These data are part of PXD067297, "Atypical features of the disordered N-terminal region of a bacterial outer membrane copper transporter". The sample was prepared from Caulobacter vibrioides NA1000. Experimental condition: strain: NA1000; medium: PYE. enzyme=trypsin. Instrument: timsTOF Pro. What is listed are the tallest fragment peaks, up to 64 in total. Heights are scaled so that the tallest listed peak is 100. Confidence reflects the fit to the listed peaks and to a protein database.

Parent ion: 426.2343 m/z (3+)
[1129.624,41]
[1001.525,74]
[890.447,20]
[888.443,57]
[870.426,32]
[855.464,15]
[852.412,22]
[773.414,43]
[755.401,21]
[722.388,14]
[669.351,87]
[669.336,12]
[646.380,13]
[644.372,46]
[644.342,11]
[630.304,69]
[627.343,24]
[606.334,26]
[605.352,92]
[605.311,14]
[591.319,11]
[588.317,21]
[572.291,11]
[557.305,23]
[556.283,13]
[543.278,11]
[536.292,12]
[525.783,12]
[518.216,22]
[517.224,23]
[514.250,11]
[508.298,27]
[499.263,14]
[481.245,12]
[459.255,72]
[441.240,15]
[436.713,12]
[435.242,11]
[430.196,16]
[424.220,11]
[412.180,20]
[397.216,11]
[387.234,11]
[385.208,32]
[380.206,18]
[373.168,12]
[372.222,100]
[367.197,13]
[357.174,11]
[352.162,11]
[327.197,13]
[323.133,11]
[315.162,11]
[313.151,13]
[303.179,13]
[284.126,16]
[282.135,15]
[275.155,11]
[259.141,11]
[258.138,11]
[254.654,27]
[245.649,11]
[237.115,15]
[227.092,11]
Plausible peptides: {"FKLDEGKSPQK": "firm"}
Modified residues: none
Chemical formula: C57H93N15O18
Monoisotopic mass: 1275.6823 Da
Mass error: -1.0 ppm
Matched intensity: 37%
Organism: Caulobacter vibrioides
Precursor neutral mass: 1275.681 Da
Stretches of unproven order: G6-K7, P9-K11
Identified fragments: {"b2-NH3+": 259.141, "int SPQ": 313.151, "y3+": 372.222, "int DEGK": 430.196, "y4-H2O+": 441.240, "y4+": 459.255, "y6-NH3+": 627.343, "y6+": 644.372, "y7-H2O+": 755.401, "y7+": 773.414, "y8-H2O+": 870.426, "y8+": 888.443, "y9+": 1001.525, "y10+": 1129.624}